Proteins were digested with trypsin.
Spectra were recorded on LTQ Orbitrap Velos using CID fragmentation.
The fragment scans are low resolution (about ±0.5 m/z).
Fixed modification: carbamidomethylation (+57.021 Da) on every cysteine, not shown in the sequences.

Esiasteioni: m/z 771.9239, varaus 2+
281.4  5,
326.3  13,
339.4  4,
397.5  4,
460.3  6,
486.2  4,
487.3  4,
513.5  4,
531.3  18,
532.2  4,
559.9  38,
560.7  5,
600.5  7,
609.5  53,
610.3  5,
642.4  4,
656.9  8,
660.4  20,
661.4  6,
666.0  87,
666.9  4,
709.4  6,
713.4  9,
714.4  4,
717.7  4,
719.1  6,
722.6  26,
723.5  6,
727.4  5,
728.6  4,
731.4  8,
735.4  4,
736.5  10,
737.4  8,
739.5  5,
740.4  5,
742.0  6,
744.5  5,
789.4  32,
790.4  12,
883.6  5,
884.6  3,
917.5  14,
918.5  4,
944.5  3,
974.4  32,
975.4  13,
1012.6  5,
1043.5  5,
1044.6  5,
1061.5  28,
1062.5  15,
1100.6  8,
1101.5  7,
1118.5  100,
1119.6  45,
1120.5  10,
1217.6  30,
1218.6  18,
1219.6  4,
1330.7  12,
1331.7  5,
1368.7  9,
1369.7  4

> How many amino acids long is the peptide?
It contains 15 residues.

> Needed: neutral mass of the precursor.
Taking the proton mass 1.00728 off the m/z and then multiplying by 2 gives 1541.833 Da.

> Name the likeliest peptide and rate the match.
VLLVGSGKEEALGDR (confident)

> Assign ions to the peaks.
326.3	b3
397.5	a4
460.3	y4
531.3	y5
532.2	y5 M+1
559.9	y11++
609.5	y12++
642.4	y6-H2O
656.9	y13-H2O++
660.4	y6
661.4	y6 M+1
666.0	y13++
713.4	y14-H2O++
722.6	y14++
736.5	b8-H2O
789.4	y7
790.4	y7 M+1
883.6	b9
884.6	b9 M+1
917.5	y8
918.5	y8 M+1
974.4	y9
975.4	y9 M+1
1012.6	b10
1043.5	y10-H2O
1061.5	y10
1062.5	y10 M+1
1100.6	y11-H2O
1118.5	y11
1119.6	y11 M+1
1217.6	y12
1218.6	y12 M+1
1330.7	y13
1331.7	y13 M+1
1368.7	b14
1369.7	b14 M+1

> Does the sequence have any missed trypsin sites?
1, after K8.

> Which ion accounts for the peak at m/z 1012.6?
The peak at m/z 1012.6 belongs to b10, i.e. the first 10 residues (VLLVGSGKEE), charge 1+.

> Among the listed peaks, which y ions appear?
y4, y5, y6, y7, y8, y9, y10, y11, y12, y13 and y14.

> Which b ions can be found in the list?
b3, b9, b10 and b14.